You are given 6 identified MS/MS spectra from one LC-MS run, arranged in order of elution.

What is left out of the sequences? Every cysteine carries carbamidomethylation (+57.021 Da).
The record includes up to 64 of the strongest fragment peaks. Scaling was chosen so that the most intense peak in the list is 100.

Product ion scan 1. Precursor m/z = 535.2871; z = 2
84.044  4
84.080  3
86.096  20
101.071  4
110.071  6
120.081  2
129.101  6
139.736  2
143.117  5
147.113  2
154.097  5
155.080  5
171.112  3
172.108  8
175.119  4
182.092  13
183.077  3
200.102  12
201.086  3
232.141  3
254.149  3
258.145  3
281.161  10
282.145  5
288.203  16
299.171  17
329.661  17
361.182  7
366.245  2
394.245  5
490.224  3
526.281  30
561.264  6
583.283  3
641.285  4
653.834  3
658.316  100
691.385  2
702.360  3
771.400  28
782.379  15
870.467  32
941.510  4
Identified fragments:
84.044 immonium E-H2O
86.096 immonium L/I
101.071 a1
143.117 int(AV-CO)
171.112 int(AV)
172.108 a2
182.092 b2-H2O
183.077 b2-NH3
200.102 b2
201.086 int(AE)
232.141 y2
281.161 b3-H2O
282.145 b3-NH3
299.171 b3
329.661 y6++
361.182 y3
394.245 b4-H2O
490.224 y4
526.281 parent-H2O++
561.264 y5
583.283 int(PAEER)
641.285 y6-NH3
658.316 y6
771.400 y7
870.467 y8
941.510 y9
Putative IDs:
1. QAVLPAEERG, 0.99

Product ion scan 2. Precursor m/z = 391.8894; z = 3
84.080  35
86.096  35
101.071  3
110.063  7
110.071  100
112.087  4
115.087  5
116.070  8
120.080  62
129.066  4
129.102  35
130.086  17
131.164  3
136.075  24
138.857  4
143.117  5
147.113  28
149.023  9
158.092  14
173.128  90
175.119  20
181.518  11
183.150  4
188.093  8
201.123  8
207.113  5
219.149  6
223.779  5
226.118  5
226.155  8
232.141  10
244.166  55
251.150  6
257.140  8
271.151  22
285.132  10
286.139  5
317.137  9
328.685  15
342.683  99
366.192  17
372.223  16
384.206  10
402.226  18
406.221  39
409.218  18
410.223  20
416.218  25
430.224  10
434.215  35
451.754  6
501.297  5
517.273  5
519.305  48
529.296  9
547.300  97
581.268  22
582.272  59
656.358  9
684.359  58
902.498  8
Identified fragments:
84.080 immonium K-NH3
86.096 immonium L/I
110.071 immonium H
112.087 immonium R-NH3
120.080 immonium F
129.102 y1-H2O
130.086 y1-NH3
136.075 immonium Y
147.113 y1
226.155 y2-H2O
244.166 y2
251.150 int(LH)
257.140 int(HF-CO)
271.151 b2
285.132 int(HF)
342.683 b5++
384.206 int(HFV)
406.221 a3
416.218 b6++
434.215 b3
519.305 a4
547.300 b4
684.359 b5
Putative IDs:
1. RNYLHFVPK, 0.99

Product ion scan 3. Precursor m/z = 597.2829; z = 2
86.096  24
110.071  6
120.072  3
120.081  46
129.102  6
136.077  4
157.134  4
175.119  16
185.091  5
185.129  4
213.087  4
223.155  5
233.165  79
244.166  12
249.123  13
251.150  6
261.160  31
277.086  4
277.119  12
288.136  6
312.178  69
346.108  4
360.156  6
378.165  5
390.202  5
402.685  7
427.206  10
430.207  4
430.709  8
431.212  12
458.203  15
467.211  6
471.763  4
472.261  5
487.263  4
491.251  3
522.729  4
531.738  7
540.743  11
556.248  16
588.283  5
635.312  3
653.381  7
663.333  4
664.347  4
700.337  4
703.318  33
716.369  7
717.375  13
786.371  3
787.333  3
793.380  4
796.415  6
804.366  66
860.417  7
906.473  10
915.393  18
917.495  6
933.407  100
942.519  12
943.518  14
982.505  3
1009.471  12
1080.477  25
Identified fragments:
86.096 immonium L/I
110.071 immonium H
120.081 immonium F
175.119 y1
233.165 a2
249.123 int(TF)
261.160 b2
277.119 int(FE)
312.178 y2
360.156 int(FET-H2O)
378.165 int(FET)
390.202 b3
402.685 y6++
427.206 y3
458.203 y7-H2O++
467.211 y7++
491.251 b4
531.738 y8-H2O++
540.743 y8++
556.248 y4
588.283 parent-H2O++
703.318 y5
787.333 y6-NH3
804.366 y6
915.393 y7-H2O
933.407 y7
1080.477 y8
Putative IDs:
1. LFETFEDHR, 0.99

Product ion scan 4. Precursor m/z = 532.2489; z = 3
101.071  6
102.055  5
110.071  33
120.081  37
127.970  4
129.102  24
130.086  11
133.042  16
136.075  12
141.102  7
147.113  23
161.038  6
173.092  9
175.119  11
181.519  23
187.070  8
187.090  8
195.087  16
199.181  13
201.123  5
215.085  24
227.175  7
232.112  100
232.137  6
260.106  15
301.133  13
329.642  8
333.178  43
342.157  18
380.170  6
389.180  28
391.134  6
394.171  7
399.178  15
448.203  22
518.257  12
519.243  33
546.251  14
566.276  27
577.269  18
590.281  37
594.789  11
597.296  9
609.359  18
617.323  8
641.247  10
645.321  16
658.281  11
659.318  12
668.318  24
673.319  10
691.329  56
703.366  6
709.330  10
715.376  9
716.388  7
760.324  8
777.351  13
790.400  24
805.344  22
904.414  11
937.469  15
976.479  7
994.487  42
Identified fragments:
102.055 immonium E
110.071 immonium H
120.081 immonium F
129.102 y1-H2O
130.086 y1-NH3
133.042 a1
147.113 y1
173.092 int(TA)
187.070 int(AD)
195.087 int(GH)
201.123 int(VT)
232.112 a2
260.106 b2
301.133 b5++
329.642 b6++
333.178 y3
342.157 int(FGH)
394.171 b7-H2O++
399.178 int(FGHG)
448.203 y4
519.243 y5
566.276 y11++
590.281 y6
594.789 y12++
658.281 b6
659.318 y13-H2O++
668.318 y13++
673.319 y7-H2O
691.329 y7
709.330 y14-NH3++
777.351 a7
790.400 y8
805.344 b7
904.414 b8
937.469 y9
976.479 y10-H2O
994.487 y10
Putative IDs:
1. CVFGHGFVTAADGEK, 0.99

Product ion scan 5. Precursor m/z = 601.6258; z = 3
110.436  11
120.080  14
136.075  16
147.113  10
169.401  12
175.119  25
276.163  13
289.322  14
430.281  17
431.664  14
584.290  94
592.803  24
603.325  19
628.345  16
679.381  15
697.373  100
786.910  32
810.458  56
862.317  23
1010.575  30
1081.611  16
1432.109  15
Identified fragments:
175.119 y1
584.290 y6
697.373 y7
810.458 y8
862.317 b9-H2O
1010.575 y10
1081.611 y11
Putative IDs:
1. MCASNSAASLIIGTGGHR, 0.90

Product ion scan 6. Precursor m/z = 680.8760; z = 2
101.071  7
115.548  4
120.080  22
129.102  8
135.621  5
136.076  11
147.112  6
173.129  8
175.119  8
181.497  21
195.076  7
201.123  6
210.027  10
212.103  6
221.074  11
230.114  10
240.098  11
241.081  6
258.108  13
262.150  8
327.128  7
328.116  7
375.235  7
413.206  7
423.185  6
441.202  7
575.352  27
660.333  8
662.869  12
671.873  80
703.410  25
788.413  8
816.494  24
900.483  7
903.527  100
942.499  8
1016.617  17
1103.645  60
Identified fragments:
101.071 a1
173.129 int(SI-CO)
175.119 y1
201.123 int(SI)
230.114 a2
240.098 b2-H2O
241.081 b2-NH3
258.108 b2
262.150 y2
327.128 b3-H2O
328.116 b3-NH3
375.235 y3
441.202 b4-NH3
575.352 y5
671.873 parent-H2O++
703.410 y6
816.494 y7
903.527 y8
1016.617 y9
1103.645 y10
Putative IDs:
1. QESISLQTVLSR, 0.99

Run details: The sample material stems from Toxoplasma gondii ME49. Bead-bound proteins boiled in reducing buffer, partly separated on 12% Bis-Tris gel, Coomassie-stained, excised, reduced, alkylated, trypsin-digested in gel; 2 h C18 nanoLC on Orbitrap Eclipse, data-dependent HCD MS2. Conditions of this sample: strain: ME49; extract: in-gel tryptic digest. Digestion enzyme: trypsin. The mass spectrometer was Orbitrap Eclipse.